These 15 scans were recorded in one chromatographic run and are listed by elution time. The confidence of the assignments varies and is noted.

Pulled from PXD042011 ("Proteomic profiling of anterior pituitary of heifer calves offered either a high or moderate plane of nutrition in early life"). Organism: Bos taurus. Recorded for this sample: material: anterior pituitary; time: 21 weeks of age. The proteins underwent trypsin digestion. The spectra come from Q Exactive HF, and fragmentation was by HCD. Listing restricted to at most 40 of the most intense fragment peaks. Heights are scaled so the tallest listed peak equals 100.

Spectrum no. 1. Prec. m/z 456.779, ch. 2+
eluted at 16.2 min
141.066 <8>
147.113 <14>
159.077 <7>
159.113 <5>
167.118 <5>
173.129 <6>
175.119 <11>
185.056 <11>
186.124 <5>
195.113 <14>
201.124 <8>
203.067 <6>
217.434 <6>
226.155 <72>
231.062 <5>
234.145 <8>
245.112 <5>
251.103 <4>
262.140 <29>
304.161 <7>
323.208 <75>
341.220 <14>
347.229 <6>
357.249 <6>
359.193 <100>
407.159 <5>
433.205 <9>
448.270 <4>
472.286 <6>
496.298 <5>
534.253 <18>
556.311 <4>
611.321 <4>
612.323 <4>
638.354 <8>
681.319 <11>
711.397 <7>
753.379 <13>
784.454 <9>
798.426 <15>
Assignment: KGIQEPLK
Est. probability: 90%
Elemental formula: C41H73N11O12
Taxon: Bos taurus
Stretches of unproven order: I3-E5, P6-L7
Ion assignments:
141.066 <8> "?"
147.113 <14> "y1"
159.077 <7> "?"
159.113 <5> "?"
167.118 <5> "?"
173.129 <6> "?"
175.119 <11> "?"
185.056 <11> "?"
186.124 <5> "b2"
195.113 <14> "?"
201.124 <8> "?"
203.067 <6> "?"
217.434 <6> "?"
226.155 <72> "?"
231.062 <5> "?"
234.145 <8> "?"
245.112 <5> "?"
251.103 <4> "?"
262.140 <29> "?"
304.161 <7> "?"
323.208 <75> "?"
341.220 <14> "?"
347.229 <6> "?"
357.249 <6> "y3"
359.193 <100> "?"
407.159 <5> "?"
433.205 <9> "?"
448.270 <4> "precursor-NH3++"
472.286 <6> "?"
496.298 <5> "?"
534.253 <18> "?"
556.311 <4> "b5"
611.321 <4> "?"
612.323 <4> "?"
638.354 <8> "?"
681.319 <11> "?"
711.397 <7> "?"
753.379 <13> "?"
784.454 <9> "y7"
798.426 <15> "?"

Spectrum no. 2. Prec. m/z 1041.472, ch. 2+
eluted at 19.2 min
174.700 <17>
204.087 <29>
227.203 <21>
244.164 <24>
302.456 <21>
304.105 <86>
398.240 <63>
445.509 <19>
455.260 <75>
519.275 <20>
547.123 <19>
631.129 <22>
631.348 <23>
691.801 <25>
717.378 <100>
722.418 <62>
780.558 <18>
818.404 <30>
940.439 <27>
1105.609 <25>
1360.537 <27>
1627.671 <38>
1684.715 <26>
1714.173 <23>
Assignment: SDEDSDGDRPQASPGLGPGPK
Est. probability: 90%
Elemental formula: C84H132N26O36
Stretches of unproven order: S1-D2, E3-D4, S5-D6, G7-D8, P10-S13, P14-L16, P18-G19, P20-K21
Ion assignments:
174.700 <17> "?"
204.087 <29> "?"
227.203 <21> "?"
244.164 <24> "y2"
302.456 <21> "?"
304.105 <86> "?"
398.240 <63> "y4"
445.509 <19> "?"
455.260 <75> "y5"
519.275 <20> "?"
547.123 <19> "?"
631.129 <22> "?"
631.348 <23> "y13++"
691.801 <25> "?"
717.378 <100> "y15++"
722.418 <62> "y8"
780.558 <18> "?"
818.404 <30> "y17++"
940.439 <27> "y19++"
1105.609 <25> "y12"
1360.537 <27> "b13"
1627.671 <38> "b16"
1684.715 <26> "b17"
1714.173 <23> "?"

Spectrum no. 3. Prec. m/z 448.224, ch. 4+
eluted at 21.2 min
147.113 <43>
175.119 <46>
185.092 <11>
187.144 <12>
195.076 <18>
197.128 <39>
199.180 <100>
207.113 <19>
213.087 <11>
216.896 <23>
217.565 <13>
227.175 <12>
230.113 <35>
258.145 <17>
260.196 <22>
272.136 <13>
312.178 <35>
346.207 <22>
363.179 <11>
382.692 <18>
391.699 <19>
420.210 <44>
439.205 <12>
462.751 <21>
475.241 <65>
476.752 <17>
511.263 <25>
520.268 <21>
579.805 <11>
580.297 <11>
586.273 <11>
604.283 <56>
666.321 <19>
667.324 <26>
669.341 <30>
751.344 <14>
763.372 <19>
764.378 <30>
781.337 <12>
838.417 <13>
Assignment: RRPQEDGISFEYHR
Est. probability: 99%
Elemental formula: C77H116N26O24
Taxon: Bos taurus
Stretches of unproven order: R1-D6
Ion assignments:
147.113 <43> "?"
175.119 <46> "y1"
185.092 <11> "?"
187.144 <12> "?"
195.076 <18> "?"
197.128 <39> "?"
199.180 <100> "?"
207.113 <19> "?"
213.087 <11> "?"
216.896 <23> "?"
217.565 <13> "?"
227.175 <12> "?"
230.113 <35> "?"
258.145 <17> "internal-GIS"
260.196 <22> "?"
272.136 <13> "?"
312.178 <35> "y2"
346.207 <22> "?"
363.179 <11> "?"
382.692 <18> "b6-H2O++"
391.699 <19> "b6++"
420.210 <44> "b7++"
439.205 <12> "?"
462.751 <21> "?"
475.241 <65> "y3"
476.752 <17> "b8++"
511.263 <25> "b9-H2O++"
520.268 <21> "b9++"
579.805 <11> "?"
580.297 <11> "?"
586.273 <11> "y4-H2O"
604.283 <56> "y4"
666.321 <19> "?"
667.324 <26> "?"
669.341 <30> "?"
751.344 <14> "?"
763.372 <19> "?"
764.378 <30> "b6-H2O"
781.337 <12> "?"
838.417 <13> "?"

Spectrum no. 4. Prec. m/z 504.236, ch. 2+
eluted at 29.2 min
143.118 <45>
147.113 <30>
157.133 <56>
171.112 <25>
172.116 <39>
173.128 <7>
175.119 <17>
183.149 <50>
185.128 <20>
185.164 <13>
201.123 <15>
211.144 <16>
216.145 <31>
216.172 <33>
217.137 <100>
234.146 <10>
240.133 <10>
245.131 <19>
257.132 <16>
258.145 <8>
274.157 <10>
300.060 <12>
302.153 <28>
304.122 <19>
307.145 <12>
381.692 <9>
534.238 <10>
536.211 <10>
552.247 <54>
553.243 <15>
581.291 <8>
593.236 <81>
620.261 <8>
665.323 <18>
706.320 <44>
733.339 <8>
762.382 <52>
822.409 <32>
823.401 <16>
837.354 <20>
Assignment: GLMLGGC[Carbamidomethyl]GDK
Est. probability: 99%
Elemental formula: C40H70N12O14S2
Taxon: Bos taurus
Stretches of unproven order: G1-L2, G6-D9
Ion assignments:
143.118 <45> "a2"
147.113 <30> "y1"
157.133 <56> "?"
171.112 <25> "b2"
172.116 <39> "?"
173.128 <7> "?"
175.119 <17> "?"
183.149 <50> "?"
185.128 <20> "?"
185.164 <13> "?"
201.123 <15> "?"
211.144 <16> "?"
216.145 <31> "?"
216.172 <33> "?"
217.137 <100> "?"
234.146 <10> "?"
240.133 <10> "?"
245.131 <19> "?"
257.132 <16> "?"
258.145 <8> "?"
274.157 <10> "a3"
300.060 <12> "?"
302.153 <28> "b3"
304.122 <19> "?"
307.145 <12> "?"
381.692 <9> "?"
534.238 <10> "?"
536.211 <10> "y5"
552.247 <54> "?"
553.243 <15> "?"
581.291 <8> "?"
593.236 <81> "y6"
620.261 <8> "?"
665.323 <18> "?"
706.320 <44> "y7"
733.339 <8> "?"
762.382 <52> "?"
822.409 <32> "?"
823.401 <16> "?"
837.354 <20> "y8"

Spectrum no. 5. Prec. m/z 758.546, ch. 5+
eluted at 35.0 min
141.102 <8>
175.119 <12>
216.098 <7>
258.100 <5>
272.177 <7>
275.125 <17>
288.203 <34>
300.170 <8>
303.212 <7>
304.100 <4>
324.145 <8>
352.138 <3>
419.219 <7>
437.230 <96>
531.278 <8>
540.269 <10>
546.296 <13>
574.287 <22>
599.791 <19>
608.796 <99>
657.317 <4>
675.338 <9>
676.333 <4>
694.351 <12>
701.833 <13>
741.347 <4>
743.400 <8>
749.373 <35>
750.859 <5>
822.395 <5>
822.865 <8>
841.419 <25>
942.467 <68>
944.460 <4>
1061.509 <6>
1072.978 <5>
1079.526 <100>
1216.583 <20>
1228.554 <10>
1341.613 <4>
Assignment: SQENWPQELQRHPEGQEAPGESEEDASPEVDKR
Est. probability: 60%
Ion assignments:
141.102 <8> "?"
175.119 <12> "y1"
216.098 <7> "b2"
258.100 <5> "?"
272.177 <7> "?"
275.125 <17> "?"
288.203 <34> "?"
300.170 <8> "?"
303.212 <7> "y2"
304.100 <4> "?"
324.145 <8> "?"
352.138 <3> "?"
419.219 <7> "?"
437.230 <96> "?"
531.278 <8> "?"
540.269 <10> "?"
546.296 <13> "?"
574.287 <22> "?"
599.791 <19> "?"
608.796 <99> "?"
657.317 <4> "?"
675.338 <9> "?"
676.333 <4> "?"
694.351 <12> "?"
701.833 <13> "?"
741.347 <4> "?"
743.400 <8> "y6"
749.373 <35> "?"
750.859 <5> "?"
822.395 <5> "?"
822.865 <8> "y15++"
841.419 <25> "?"
942.467 <68> "?"
944.460 <4> "?"
1061.509 <6> "?"
1072.978 <5> "b18++"
1079.526 <100> "?"
1216.583 <20> "?"
1228.554 <10> "?"
1341.613 <4> "?"

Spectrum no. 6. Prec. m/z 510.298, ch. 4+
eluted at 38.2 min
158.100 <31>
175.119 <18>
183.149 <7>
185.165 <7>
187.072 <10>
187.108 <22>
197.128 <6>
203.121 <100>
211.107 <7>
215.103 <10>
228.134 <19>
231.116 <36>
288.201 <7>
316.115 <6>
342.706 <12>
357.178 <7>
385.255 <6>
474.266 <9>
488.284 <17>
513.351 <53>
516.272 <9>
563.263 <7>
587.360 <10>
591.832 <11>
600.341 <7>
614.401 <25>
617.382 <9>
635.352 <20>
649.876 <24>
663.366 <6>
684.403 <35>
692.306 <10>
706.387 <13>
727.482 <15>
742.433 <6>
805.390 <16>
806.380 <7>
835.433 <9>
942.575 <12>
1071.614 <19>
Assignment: IHQHILPQGQGVLSGIGRK
Est. probability: 90%
Elemental formula: C90H152N30O24
Taxon: Bos taurus
Stretches of unproven order: I1-H4, G9-L13, S14-K19
Ion assignments:
158.100 <31> "?"
175.119 <18> "?"
183.149 <7> "?"
185.165 <7> "?"
187.072 <10> "?"
187.108 <22> "?"
197.128 <6> "?"
203.121 <100> "?"
211.107 <7> "?"
215.103 <10> "?"
228.134 <19> "?"
231.116 <36> "?"
288.201 <7> "?"
316.115 <6> "?"
342.706 <12> "?"
357.178 <7> "?"
385.255 <6> "?"
474.266 <9> "?"
488.284 <17> "?"
513.351 <53> "?"
516.272 <9> "b4"
563.263 <7> "?"
587.360 <10> "?"
591.832 <11> "y12-NH3++"
600.341 <7> "y12++"
614.401 <25> "?"
617.382 <9> "y6"
635.352 <20> "?"
649.876 <24> "?"
663.366 <6> "?"
684.403 <35> "?"
692.306 <10> "?"
706.387 <13> "?"
727.482 <15> "?"
742.433 <6> "b6"
805.390 <16> "?"
806.380 <7> "?"
835.433 <9> "?"
942.575 <12> "?"
1071.614 <19> "y11"

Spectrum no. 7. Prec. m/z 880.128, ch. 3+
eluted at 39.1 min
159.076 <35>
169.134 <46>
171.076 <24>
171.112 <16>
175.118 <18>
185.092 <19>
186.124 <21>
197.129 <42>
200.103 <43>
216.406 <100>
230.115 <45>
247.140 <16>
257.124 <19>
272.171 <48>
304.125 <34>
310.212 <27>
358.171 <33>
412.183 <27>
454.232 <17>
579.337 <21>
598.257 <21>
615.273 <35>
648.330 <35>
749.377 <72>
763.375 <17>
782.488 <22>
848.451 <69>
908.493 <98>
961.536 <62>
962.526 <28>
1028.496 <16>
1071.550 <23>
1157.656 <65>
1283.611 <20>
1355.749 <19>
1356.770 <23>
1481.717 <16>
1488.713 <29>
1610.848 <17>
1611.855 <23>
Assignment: SAAQQELDGKPASPTPVIVTSQTANK
Est. probability: 90%
Elemental formula: C112H188N32O41
Taxon: Bos taurus
Stretches of unproven order: S1-A2, Q5-E6, L7-K10, P11-S13, P14-T15, P16-V17, S21-K26
Ion assignments:
159.076 <35> "b2"
169.134 <46> "internal-PV-CO"
171.076 <24> "?"
171.112 <16> "?"
175.118 <18> "?"
185.092 <19> "internal-SP"
186.124 <21> "internal-GK"
197.129 <42> "internal-PV"
200.103 <43> "internal-AQ"
216.406 <100> "?"
230.115 <45> "b3"
247.140 <16> "?"
257.124 <19> "internal-QQ"
272.171 <48> "?"
304.125 <34> "?"
310.212 <27> "internal-PVI"
358.171 <33> "b4"
412.183 <27> "?"
454.232 <17> "internal-PASPT"
579.337 <21> "y11++"
598.257 <21> "b6-NH3"
615.273 <35> "b6"
648.330 <35> "y6"
749.377 <72> "y7"
763.375 <17> "?"
782.488 <22> "?"
848.451 <69> "y8"
908.493 <98> "?"
961.536 <62> "y9"
962.526 <28> "?"
1028.496 <16> "b10"
1071.550 <23> "?"
1157.656 <65> "y11"
1283.611 <20> "b13"
1355.749 <19> "y13"
1356.770 <23> "?"
1481.717 <16> "b15"
1488.713 <29> "?"
1610.848 <17> "y16"
1611.855 <23> "y16 M+1"

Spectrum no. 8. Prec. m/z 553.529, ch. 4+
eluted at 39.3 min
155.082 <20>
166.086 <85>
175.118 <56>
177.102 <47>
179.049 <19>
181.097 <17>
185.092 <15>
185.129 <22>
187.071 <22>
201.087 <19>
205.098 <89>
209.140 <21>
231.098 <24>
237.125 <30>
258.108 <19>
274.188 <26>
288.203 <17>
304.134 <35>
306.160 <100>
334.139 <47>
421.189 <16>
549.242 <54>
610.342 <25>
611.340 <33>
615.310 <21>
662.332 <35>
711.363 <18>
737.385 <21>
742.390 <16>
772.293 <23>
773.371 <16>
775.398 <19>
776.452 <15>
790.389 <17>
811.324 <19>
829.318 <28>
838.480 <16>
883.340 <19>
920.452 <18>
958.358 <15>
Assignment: RTLEDEARIHEAQIQDMR
Est. probability: 90%
Elemental formula: C90H151N31O32S
Taxon: Bos taurus
Stretches of unproven order: R1-D5, E6-A12
Ion assignments:
155.082 <20> "?"
166.086 <85> "?"
175.118 <56> "y1"
177.102 <47> "?"
179.049 <19> "?"
181.097 <17> "?"
185.092 <15> "?"
185.129 <22> "?"
187.071 <22> "?"
201.087 <19> "?"
205.098 <89> "?"
209.140 <21> "?"
231.098 <24> "?"
237.125 <30> "?"
258.108 <19> "?"
274.188 <26> "?"
288.203 <17> "?"
304.134 <35> "?"
306.160 <100> "y2"
334.139 <47> "?"
421.189 <16> "y3"
549.242 <54> "y4"
610.342 <25> "?"
611.340 <33> "?"
615.310 <21> "b5"
662.332 <35> "y5"
711.363 <18> "b12++"
737.385 <21> "?"
742.390 <16> "?"
772.293 <23> "?"
773.371 <16> "y6-NH3"
775.398 <19> "b13++"
776.452 <15> "?"
790.389 <17> "y6"
811.324 <19> "?"
829.318 <28> "?"
838.480 <16> "?"
883.340 <19> "?"
920.452 <18> "?"
958.358 <15> "?"

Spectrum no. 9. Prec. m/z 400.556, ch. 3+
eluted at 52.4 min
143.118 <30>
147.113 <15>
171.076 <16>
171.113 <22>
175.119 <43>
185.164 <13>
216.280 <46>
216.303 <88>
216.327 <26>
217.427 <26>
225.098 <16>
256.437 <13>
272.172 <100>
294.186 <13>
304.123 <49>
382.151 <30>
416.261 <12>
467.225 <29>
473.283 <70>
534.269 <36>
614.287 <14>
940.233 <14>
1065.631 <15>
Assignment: SHLEFLGQLR
Est. probability: 99%
Elemental formula: C54H86N16O15
Taxon: Bos taurus
Stretches of unproven order: S1-H2, L3-E4, Q8-L9
Ion assignments:
143.118 <30> "?"
147.113 <15> "?"
171.076 <16> "?"
171.113 <22> "?"
175.119 <43> "y1"
185.164 <13> "?"
216.280 <46> "?"
216.303 <88> "?"
216.327 <26> "?"
217.427 <26> "?"
225.098 <16> "b2"
256.437 <13> "?"
272.172 <100> "?"
294.186 <13> "?"
304.123 <49> "?"
382.151 <30> "?"
416.261 <12> "y3"
467.225 <29> "b4"
473.283 <70> "y4"
534.269 <36> "?"
614.287 <14> "b5"
940.233 <14> "?"
1065.631 <15> "?"

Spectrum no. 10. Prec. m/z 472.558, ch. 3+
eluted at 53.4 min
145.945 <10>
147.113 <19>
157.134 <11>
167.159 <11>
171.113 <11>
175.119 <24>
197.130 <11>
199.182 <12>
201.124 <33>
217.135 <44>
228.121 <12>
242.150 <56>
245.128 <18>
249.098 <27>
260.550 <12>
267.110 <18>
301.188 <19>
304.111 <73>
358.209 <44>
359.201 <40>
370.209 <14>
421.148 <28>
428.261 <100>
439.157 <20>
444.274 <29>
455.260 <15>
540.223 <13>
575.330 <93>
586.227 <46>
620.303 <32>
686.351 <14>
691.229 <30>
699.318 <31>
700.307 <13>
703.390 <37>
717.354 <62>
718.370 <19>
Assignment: EHGDFLPFDGPGK
Est. probability: 99%
Elemental formula: C65H90N16O20
Stretches of unproven order: E1-H2, G3-D4, F8-D9, P11-G12
Ion assignments:
145.945 <10> "?"
147.113 <19> "y1"
157.134 <11> "?"
167.159 <11> "?"
171.113 <11> "?"
175.119 <24> "?"
197.130 <11> "?"
199.182 <12> "?"
201.124 <33> "?"
217.135 <44> "?"
228.121 <12> "?"
242.150 <56> "?"
245.128 <18> "?"
249.098 <27> "b2-H2O"
260.550 <12> "?"
267.110 <18> "b2"
301.188 <19> "y3"
304.111 <73> "?"
358.209 <44> "y4"
359.201 <40> "?"
370.209 <14> "?"
421.148 <28> "b4-H2O"
428.261 <100> "?"
439.157 <20> "b4"
444.274 <29> "?"
455.260 <15> "?"
540.223 <13> "?"
575.330 <93> "?"
586.227 <46> "b5"
620.303 <32> "y6"
686.351 <14> "?"
691.229 <30> "?"
699.318 <31> "b6"
700.307 <13> "?"
703.390 <37> "?"
717.354 <62> "y7"
718.370 <19> "?"

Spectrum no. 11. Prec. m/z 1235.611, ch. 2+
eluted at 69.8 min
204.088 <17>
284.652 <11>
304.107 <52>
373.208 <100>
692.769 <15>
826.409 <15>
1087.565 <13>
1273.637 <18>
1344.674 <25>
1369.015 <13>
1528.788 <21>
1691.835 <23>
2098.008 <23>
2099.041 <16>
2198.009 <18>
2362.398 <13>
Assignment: TISGGYAEYALAADHTVYTLPEK
Est. probability: 90%
Elemental formula: C112H168N26O37
Taxon: Bos taurus
Stretches of unproven order: T1-E8, A10-L11, A13-D14, H15-L20, P21-K23
Ion assignments:
204.088 <17> "?"
284.652 <11> "?"
304.107 <52> "?"
373.208 <100> "y3"
692.769 <15> "?"
826.409 <15> "?"
1087.565 <13> "y9"
1273.637 <18> "y11"
1344.674 <25> "y12"
1369.015 <13> "?"
1528.788 <21> "y14"
1691.835 <23> "y15"
2098.008 <23> "b20"
2099.041 <16> "?"
2198.009 <18> "?"
2362.398 <13> "?"

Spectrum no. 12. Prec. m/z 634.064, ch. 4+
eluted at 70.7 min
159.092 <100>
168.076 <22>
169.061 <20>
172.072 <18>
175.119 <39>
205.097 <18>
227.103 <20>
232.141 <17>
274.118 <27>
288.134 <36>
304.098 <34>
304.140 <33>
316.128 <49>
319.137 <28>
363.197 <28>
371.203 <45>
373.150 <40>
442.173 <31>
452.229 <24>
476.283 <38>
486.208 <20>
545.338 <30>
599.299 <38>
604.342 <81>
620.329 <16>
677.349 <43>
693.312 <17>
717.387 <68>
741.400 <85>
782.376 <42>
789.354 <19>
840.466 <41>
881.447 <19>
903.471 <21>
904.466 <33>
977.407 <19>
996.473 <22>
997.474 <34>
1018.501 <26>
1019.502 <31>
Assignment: QGFGNPAGEHWLGNEVVHQLTSR
Est. probability: 90%
Elemental formula: C111H165N35O34
Taxon: Bos taurus
Stretches of unproven order: Q1-N5, P6-L12, G13-V16, T21-S22
Ion assignments:
159.092 <100> "immonium W"
168.076 <22> "b2-H2O"
169.061 <20> "b2-NH3"
172.072 <18> "internal-GN"
175.119 <39> "y1"
205.097 <18> "internal-GF"
227.103 <20> "?"
232.141 <17> "?"
274.118 <27> "?"
288.134 <36> "?"
304.098 <34> "?"
304.140 <33> "?"
316.128 <49> "b3-NH3"
319.137 <28> "?"
363.197 <28> "y3"
371.203 <45> "y6++"
373.150 <40> "b4-NH3"
442.173 <31> "?"
452.229 <24> "?"
476.283 <38> "y4"
486.208 <20> "b5-H2O"
545.338 <30> "?"
599.299 <38> "?"
604.342 <81> "y5"
620.329 <16> "y11++"
677.349 <43> "y18+++"
693.312 <17> "?"
717.387 <68> "?"
741.400 <85> "y6"
782.376 <42> "?"
789.354 <19> "?"
840.466 <41> "y7"
881.447 <19> "?"
903.471 <21> "?"
904.466 <33> "?"
977.407 <19> "?"
996.473 <22> "?"
997.474 <34> "?"
1018.501 <26> "?"
1019.502 <31> "?"
Probably mixed in: DRELGPGGVDWGDSLGLR/3 at m/z 633.65, with y5 (545.338), y7 (717.387), b8 (782.376), b9 (881.447), y8 (903.471), b10 (996.473), y9 (1018.501)

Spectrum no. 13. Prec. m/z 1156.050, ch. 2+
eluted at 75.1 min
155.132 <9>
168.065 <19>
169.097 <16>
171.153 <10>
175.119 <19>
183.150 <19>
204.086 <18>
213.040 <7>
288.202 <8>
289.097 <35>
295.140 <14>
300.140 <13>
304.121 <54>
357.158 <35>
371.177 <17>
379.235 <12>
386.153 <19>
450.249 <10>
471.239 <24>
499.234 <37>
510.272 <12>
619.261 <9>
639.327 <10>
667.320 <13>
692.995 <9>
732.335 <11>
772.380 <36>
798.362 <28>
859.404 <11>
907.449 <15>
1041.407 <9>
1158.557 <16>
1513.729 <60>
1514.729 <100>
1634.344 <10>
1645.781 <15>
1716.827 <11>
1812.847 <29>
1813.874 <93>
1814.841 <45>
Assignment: AGC[Carbamidomethyl]PLPAMPMQGGALSPEEELR
Est. probability: 90%
Elemental formula: C97H159N27O32S3
Taxon: Bos taurus
Stretches of unproven order: A1-C3, P6-A7, P9-L15, P17-E20
Ion assignments:
155.132 <9> "?"
168.065 <19> "?"
169.097 <16> "?"
171.153 <10> "?"
175.119 <19> "y1"
183.150 <19> "?"
204.086 <18> "?"
213.040 <7> "?"
288.202 <8> "y2"
289.097 <35> "b3"
295.140 <14> "?"
300.140 <13> "?"
304.121 <54> "?"
357.158 <35> "internal-PMQ"
371.177 <17> "internal-C[Carbamidomethyl]PL"
379.235 <12> "internal-PLPA"
386.153 <19> "b4"
450.249 <10> "?"
471.239 <24> "a5"
499.234 <37> "b5"
510.272 <12> "internal-PLPAM"
619.261 <9> "?"
639.327 <10> "a7"
667.320 <13> "b7"
692.995 <9> "?"
732.335 <11> "?"
772.380 <36> "y6"
798.362 <28> "b8"
859.404 <11> "y7"
907.449 <15> "?"
1041.407 <9> "?"
1158.557 <16> "?"
1513.729 <60> "y14"
1514.729 <100> "y14 M+1"
1634.344 <10> "?"
1645.781 <15> "?"
1716.827 <11> "?"
1812.847 <29> "y17"
1813.874 <93> "?"
1814.841 <45> "?"

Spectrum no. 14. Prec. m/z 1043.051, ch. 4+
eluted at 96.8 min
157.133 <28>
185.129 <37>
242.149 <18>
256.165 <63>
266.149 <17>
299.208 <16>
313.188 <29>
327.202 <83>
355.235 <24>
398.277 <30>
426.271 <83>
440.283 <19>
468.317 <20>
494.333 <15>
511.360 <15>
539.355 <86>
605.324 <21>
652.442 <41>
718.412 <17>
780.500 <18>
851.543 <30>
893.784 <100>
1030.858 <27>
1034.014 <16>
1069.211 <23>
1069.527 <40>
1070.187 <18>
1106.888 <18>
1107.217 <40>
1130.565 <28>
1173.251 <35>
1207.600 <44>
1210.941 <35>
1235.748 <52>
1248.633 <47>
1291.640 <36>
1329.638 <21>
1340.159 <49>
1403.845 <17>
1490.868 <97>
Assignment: ALAAVLLQALDRPASPPAPGGSQQRPEEETAESLLTETVR
Est. probability: 90%
Elemental formula: C179H298N52O62
Taxon: Bos taurus
Stretches of unproven order: A1-L2, P13-A14, P17-A18, P19-G20, G21-L34, T36-R40
Ion assignments:
157.133 <28> "a2"
185.129 <37> "b2"
242.149 <18> "internal-LQ"
256.165 <63> "b3"
266.149 <17> "internal-PPA"
299.208 <16> "a4"
313.188 <29> "internal-LQA"
327.202 <83> "b4"
355.235 <24> "internal-LLQ"
398.277 <30> "a5"
426.271 <83> "b5"
440.283 <19> "?"
468.317 <20> "?"
494.333 <15> "?"
511.360 <15> "a6"
539.355 <86> "b6"
605.324 <21> "y5"
652.442 <41> "b7"
718.412 <17> "y6"
780.500 <18> "b8"
851.543 <30> "b9"
893.784 <100> "y25+++"
1030.858 <27> "y29+++"
1034.014 <16> "?"
1069.211 <23> "y30+++"
1069.527 <40> "?"
1070.187 <18> "?"
1106.888 <18> "y31+++"
1107.217 <40> "y31+++ M+1"
1130.565 <28> "y20++"
1173.251 <35> "y33+++"
1207.600 <44> "y22++"
1210.941 <35> "y34+++"
1235.748 <52> "b12"
1248.633 <47> "y35+++"
1291.640 <36> "y24++"
1329.638 <21> "?"
1340.159 <49> "y25++"
1403.845 <17> "b14"
1490.868 <97> "b15"

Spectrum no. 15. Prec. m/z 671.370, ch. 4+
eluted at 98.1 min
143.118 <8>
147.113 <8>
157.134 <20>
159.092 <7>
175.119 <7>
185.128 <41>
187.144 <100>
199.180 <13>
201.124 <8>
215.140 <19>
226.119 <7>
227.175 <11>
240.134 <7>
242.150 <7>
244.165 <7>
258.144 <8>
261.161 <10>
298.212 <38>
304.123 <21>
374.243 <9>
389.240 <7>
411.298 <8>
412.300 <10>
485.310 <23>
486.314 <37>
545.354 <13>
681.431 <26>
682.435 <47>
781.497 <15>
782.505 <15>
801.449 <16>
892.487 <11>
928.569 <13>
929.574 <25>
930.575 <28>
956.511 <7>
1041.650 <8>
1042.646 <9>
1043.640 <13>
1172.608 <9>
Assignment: TIQDLKQEIEALKEEIGNIQLEK
Est. probability: 90%
Elemental formula: C117H200N30O41
Taxon: Bos taurus
Stretches of unproven order: T1-I2, Q3-E8, I9-K13, E14-I16, G17-Q20, L21-E22
Ion assignments:
143.118 <8> "?"
147.113 <8> "y1"
157.134 <20> "?"
159.092 <7> "?"
175.119 <7> "?"
185.128 <41> "?"
187.144 <100> "a2"
199.180 <13> "?"
201.124 <8> "?"
215.140 <19> "b2"
226.119 <7> "?"
227.175 <11> "?"
240.134 <7> "?"
242.150 <7> "?"
244.165 <7> "?"
258.144 <8> "y2-H2O"
261.161 <10> "?"
298.212 <38> "?"
304.123 <21> "?"
374.243 <9> "?"
389.240 <7> "y3"
411.298 <8> "?"
412.300 <10> "?"
485.310 <23> "?"
486.314 <37> "?"
545.354 <13> "?"
681.431 <26> "?"
682.435 <47> "?"
781.497 <15> "?"
782.505 <15> "?"
801.449 <16> "y7"
892.487 <11> "?"
928.569 <13> "?"
929.574 <25> "?"
930.575 <28> "?"
956.511 <7> "b8"
1041.650 <8> "?"
1042.646 <9> "?"
1043.640 <13> "?"
1172.608 <9> "y10"